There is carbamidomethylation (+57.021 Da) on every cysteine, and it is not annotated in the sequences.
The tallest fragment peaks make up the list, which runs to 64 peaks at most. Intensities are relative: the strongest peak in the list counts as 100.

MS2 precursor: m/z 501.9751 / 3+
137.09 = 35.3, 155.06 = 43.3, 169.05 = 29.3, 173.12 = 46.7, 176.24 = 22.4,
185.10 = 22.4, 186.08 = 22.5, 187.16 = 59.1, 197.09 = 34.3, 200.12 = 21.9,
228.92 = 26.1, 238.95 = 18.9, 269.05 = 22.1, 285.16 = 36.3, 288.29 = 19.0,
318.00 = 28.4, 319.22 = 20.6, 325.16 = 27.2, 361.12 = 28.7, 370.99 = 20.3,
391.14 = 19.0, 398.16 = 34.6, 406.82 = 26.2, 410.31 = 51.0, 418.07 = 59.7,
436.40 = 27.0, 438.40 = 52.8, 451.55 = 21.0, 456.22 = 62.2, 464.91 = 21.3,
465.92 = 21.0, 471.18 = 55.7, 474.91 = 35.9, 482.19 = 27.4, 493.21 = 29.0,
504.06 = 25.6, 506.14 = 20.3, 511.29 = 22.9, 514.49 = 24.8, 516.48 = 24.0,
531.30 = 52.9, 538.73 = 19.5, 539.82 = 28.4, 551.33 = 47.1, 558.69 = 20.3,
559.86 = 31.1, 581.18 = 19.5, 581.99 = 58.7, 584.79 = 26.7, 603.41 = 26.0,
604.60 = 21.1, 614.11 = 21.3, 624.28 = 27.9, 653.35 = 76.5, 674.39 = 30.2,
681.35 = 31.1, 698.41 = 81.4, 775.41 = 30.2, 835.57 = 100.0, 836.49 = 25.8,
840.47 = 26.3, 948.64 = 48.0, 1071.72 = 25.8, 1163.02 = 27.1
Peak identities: y1 +K[+8.0142] = 155.06, y3 +GL = 325.16, y4 +L = 438.40, y5 +L = 551.33, y6 +F = 698.41, y7 +H = 835.57, y7 2+ = 418.07, y8 +L = 948.64, y8 2+ = 474.91, y9 2+ +L = 531.30, y10 2+ +T = 581.99, b3 +GGN = 228.92, y1-H2O = 137.09, y7 isotope = 836.49
Proposed peptide: GGNLTLLHFLLGLK[+8.0142]
P(correct): 0.99
Lower-ranked matches: none
Molecular formula: C65[13C]6H118N16[15N]2O17; Explained intensity: 32%; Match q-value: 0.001; Source protein: Nucleolar pre-ribosomal-associated protein 1 (URB1, O60287); Residues: 335-348; Protein's organism: Homo sapiens; Neutral mass: 1502.903 Da

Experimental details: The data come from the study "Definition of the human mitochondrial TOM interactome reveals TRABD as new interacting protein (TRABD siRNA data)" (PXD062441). Sample origin: Homo sapiens. The enzyme used for digestion was trypsin. MS/MS on Orbitrap Ascend, fragmentation by HCD. Fragment tolerance: 0.5 m/z.